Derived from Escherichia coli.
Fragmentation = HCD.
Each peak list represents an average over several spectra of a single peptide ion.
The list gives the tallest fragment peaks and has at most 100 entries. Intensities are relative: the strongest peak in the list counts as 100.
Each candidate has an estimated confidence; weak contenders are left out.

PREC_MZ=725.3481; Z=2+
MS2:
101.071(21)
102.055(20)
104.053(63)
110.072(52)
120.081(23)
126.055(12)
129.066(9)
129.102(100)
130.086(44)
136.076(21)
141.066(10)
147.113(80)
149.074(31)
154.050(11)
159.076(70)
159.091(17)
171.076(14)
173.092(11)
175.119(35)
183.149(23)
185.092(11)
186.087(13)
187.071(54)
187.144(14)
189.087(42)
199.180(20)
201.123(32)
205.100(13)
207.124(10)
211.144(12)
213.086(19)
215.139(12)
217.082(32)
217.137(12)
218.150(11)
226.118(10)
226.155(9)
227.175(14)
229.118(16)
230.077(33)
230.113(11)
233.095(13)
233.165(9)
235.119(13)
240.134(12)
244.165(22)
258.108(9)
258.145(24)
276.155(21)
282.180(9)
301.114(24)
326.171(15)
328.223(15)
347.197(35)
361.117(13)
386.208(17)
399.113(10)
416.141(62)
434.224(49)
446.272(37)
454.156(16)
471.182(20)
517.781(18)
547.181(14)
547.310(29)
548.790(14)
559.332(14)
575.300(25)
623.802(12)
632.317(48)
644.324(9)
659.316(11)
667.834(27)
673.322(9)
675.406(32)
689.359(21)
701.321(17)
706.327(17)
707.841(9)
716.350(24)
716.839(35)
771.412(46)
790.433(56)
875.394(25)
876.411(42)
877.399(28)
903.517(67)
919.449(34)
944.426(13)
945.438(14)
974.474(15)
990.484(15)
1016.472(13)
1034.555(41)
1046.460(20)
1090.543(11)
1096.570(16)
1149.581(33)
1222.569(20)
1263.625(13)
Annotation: 147.113 y1; 276.155 y2; 434.224 y4; 547.310 y5; 675.406 y6; 790.433 y7; 903.517 y8; 1034.555 y9; 517.781 y9++; 1149.581 y10; 575.300 y10++; 1263.625 y11; 632.317 y11++; 667.834 y12++; 187.071 b2; 301.114 b3; 416.141 b4; 547.181 b5; 1016.472 b9; 129.102 y1-H2O; 130.086 y1-NH3; 258.145 y2-H2O; 623.802 y11-NH3++; 659.316 y12-NH3++; 399.113 b4-NH3; 159.076 a2; 716.350 prec-H2O++; 716.839 prec-NH3++; 186.087 internal AN; 201.123 internal LS; 229.118 internal LD; 230.077 internal ND; 361.117 internal NDM; 102.055 immonium E; 104.053 immonium M
ID: DANDMLDKLSAEK
Assignment confidence: 0.99
Lower-ranked matches: none in contention
Elemental formula: C59H100N16O24S
Calculated mass: 1448.6817 Da
Backbone bonds with an ion: 11 of 12
Organism: Escherichia coli
Residues whose order the peaks leave open: S10-A11